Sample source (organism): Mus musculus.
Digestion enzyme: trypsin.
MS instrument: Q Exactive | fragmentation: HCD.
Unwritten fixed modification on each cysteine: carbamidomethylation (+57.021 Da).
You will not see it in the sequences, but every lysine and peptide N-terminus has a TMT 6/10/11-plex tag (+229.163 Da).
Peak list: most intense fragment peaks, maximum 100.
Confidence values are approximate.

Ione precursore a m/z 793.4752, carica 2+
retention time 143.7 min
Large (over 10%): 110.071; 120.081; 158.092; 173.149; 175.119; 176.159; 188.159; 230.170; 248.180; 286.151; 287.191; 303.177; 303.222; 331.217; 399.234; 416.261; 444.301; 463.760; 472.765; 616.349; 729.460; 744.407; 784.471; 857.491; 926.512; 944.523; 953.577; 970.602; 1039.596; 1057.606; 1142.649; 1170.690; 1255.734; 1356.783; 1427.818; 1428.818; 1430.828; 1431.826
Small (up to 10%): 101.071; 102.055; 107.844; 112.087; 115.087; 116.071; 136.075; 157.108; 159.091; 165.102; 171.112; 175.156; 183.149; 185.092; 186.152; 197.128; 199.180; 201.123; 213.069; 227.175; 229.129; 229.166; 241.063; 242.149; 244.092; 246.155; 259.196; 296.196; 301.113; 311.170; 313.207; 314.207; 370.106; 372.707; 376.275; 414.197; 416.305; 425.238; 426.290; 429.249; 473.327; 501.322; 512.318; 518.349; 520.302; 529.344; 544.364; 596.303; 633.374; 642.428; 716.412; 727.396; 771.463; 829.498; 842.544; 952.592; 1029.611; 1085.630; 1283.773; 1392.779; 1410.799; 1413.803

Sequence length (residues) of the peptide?
It has 13 residues.

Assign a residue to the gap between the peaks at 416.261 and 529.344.
A gap of 113.083 fits leucine or isoleucine (L/I), residue mass 113.084.

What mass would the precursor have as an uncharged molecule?
Take the m/z, subtract 1.00728, multiply what remains by 2, and you get 1584.936 Da.

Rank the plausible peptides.
TLGDQLSLLLGAR
Conf.: 99%

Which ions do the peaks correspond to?
101.071 imm Q, 112.087 imm R-NH3, 157.108 y1-H2O, 158.092 y1-NH3, 171.112 internal LG, 175.119 y1, 199.180 internal LL-CO, 201.123 internal LS, 227.175 internal LL, 229.129 y2-NH3, 230.170 tag ion, 242.149 internal QL, 244.092 internal DQ, 246.155 y2, 286.151 y3-NH3, 296.196 internal LSL-H2O, 301.113 internal GDQ, 303.177 y3, 303.222 a1, 313.207 y6-NH3^2, 314.207 internal LSL, 331.217 b1, 399.234 y4-NH3, 414.197 internal LGDQ, 416.261 y4, 416.305 a2, 426.290 b2-H2O, 444.301 b2, 473.327 a3, 501.322 b3, 512.318 y5-NH3, 529.344 y5, 616.349 b4, 642.428 y6, 716.412 a5, 729.460 y7, 744.407 b5, 784.471 precursor-H2O^2, 829.498 a6, 842.544 y8, 857.491 b6, 926.512 b7-H2O, 944.523 b7, 952.592 y9-H2O, 953.577 y9-NH3, 970.602 y9, 1029.611 a8, 1039.596 b8-H2O, 1057.606 b8, 1085.630 y10, 1142.649 y11, 1170.690 b9, 1255.734 y12, 1283.773 b10

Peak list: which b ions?
b1, b2, b3, b4, b5, b6, b7, b8, b9 and b10.

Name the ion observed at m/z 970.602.
At m/z 970.602: y9, corresponding to the last 9 residues (QLSLLLGAR), charge 1+.

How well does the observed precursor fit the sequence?
Calculation gives m/z 793.4774, hence an error of -2.7 ppm.

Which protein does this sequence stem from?
C-type mannose receptor 2 (Mrc2, Q64449), residues 124 to 136.